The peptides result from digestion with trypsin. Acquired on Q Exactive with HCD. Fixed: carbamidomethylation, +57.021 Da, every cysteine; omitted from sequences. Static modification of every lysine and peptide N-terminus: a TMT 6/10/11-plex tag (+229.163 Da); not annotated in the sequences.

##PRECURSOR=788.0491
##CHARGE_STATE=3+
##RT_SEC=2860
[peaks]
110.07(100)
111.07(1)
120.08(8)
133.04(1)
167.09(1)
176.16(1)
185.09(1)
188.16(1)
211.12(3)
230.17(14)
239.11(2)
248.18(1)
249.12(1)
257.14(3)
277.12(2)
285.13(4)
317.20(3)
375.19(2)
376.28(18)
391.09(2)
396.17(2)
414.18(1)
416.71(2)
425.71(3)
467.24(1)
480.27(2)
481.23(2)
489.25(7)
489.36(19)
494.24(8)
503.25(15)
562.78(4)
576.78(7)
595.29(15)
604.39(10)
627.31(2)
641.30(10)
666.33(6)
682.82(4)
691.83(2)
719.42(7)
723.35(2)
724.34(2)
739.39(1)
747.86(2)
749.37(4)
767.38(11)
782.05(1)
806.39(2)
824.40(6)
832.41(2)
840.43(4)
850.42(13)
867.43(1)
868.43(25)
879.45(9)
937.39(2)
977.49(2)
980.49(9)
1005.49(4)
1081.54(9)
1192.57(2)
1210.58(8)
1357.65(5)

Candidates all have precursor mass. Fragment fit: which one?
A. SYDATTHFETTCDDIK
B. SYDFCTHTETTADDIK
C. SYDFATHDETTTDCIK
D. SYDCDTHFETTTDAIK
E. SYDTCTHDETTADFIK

Candidate A: SYDATTHFETTCDDIK.

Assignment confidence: 0.99
Annotation:
immonium H: 110.07
immonium F: 120.08
immonium C(cam): 133.04
internal-TH-CO: 211.12
cleaved tag: 230.17
internal-TH: 239.11
internal-FE-CO: 249.12
internal-HF-CO: 257.14
internal-FE: 277.12
internal-HF: 285.13
b(1): 317.20
y(1): 376.28
internal-CDD: 391.09
internal-HFE-H2O: 396.17
internal-HFE: 414.18
b(2): 480.27
y(2): 489.36
b(7)-H2O 2+: 494.24
b(7) 2+: 503.25
b(8) 2+: 576.78
b(3): 595.29
y(3): 604.39
b(9) 2+: 641.30
b(4): 666.33
b(10)-H2O 2+: 682.82
b(10) 2+: 691.83
y(4): 719.42
a(5): 739.39
y(10) 2+: 747.86
b(5)-H2O: 749.37
b(5): 767.38
precursor-H2O 3+: 782.05
a(6): 840.43
b(6)-H2O: 850.42
b(6): 868.43
y(5): 879.45
b(14) 2+: 937.39
a(7): 977.49
y(6): 980.49
b(7): 1005.49
y(7): 1081.54
y(8)-H2O: 1192.57
y(8): 1210.58
y(9): 1357.65